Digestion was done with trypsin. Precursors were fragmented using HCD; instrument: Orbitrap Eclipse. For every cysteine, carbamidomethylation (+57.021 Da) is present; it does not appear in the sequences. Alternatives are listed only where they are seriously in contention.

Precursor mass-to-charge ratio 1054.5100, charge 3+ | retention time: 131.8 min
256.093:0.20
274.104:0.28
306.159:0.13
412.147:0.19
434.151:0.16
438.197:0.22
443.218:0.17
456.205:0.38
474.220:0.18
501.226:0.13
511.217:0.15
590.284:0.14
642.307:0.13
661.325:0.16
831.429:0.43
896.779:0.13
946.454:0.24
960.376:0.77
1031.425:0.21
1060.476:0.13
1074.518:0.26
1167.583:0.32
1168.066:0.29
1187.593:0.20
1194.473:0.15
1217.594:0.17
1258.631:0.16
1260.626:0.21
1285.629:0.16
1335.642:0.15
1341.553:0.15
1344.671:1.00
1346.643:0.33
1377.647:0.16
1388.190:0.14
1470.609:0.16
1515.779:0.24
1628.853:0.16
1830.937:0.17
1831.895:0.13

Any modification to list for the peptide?
Negative.

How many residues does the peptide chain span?
It has 31 residues.

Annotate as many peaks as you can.
y2 306.159, y3 443.218, y4 590.284, y5 661.325, y7 831.429, y8 946.454, y9 1074.518, y10 1187.593, y11 1258.631, y14 1515.779, y15 1628.853, y17 1830.937, y22++ 1167.583, y24++ 1260.626, y26++ 1344.671, y27++ 1388.190, b3 274.104, b5 474.220, b7 642.307, y26-H2O++ 1335.642, b3-H2O 256.093, b5-H2O 456.205

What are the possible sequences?
1. EGSLSPASVSSDTLSDLGISALQDGLAFHMR, firm

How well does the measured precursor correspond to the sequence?
The theoretical value, m/z 1054.5188, yields a relative error of -8.4 ppm.

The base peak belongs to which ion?
The signal at m/z 1344.671 corresponds to y26++, namely the last 26 residues (PASVSSDTLSDLGISALQDGLAFHMR), charge 2+.